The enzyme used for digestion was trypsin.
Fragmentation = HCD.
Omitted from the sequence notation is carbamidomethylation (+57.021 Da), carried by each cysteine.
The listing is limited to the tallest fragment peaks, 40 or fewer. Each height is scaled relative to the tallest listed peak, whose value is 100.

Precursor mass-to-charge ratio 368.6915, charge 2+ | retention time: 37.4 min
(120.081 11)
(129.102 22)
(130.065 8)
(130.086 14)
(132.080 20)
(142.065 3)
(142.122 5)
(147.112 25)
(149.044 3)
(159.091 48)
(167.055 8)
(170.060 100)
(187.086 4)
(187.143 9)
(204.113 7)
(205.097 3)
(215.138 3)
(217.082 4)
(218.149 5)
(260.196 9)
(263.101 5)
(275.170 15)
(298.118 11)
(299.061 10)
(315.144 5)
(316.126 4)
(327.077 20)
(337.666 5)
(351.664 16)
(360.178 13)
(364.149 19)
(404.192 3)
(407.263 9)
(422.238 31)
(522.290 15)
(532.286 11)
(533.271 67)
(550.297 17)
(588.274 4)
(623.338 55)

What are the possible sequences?
WQFGAK
P(correct): 0.99

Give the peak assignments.
120.081 Imm-F
129.102 y1-H2O
130.086 y1-NH3
147.112 y1
159.091 Imm-W
205.097 internal FG
218.149 y2
275.170 y3
298.118 b2-NH3
315.144 b2
360.178 precursor-NH3 2+
404.192 internal QFGA
422.238 y4
533.271 y5-NH3
550.297 y5

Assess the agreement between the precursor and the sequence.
-2.7 ppm, based on a calculated m/z of 368.6925.